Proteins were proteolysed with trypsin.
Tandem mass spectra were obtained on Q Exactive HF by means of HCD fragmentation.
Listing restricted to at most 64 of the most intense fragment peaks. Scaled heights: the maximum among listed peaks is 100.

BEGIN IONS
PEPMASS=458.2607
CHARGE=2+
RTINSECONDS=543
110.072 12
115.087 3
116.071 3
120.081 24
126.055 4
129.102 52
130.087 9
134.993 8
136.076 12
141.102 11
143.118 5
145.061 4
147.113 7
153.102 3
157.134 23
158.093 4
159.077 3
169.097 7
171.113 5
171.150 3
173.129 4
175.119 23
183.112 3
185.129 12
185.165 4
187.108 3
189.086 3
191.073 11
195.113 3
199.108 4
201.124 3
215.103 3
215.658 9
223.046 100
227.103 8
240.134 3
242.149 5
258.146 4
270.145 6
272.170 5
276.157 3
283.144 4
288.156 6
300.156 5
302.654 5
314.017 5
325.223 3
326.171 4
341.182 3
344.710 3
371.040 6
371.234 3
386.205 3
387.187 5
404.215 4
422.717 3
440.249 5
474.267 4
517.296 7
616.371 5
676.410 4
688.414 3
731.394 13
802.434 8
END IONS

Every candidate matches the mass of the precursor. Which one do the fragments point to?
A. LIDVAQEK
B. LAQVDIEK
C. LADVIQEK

C (LADVIQEK).

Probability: 99%
Interpreted peaks:
* 129.102 = y1-H2O
* 130.087 = y1-NH3
* 147.113 = y1
* 157.134 = a2
* 185.129 = b2
* 258.146 = y2-H2O
* 276.157 = y2
* 300.156 = b3
* 386.205 = y3-H2O
* 387.187 = y3-NH3
* 404.215 = y3
* 517.296 = y4
* 616.371 = y5
* 731.394 = y6
* 802.434 = y7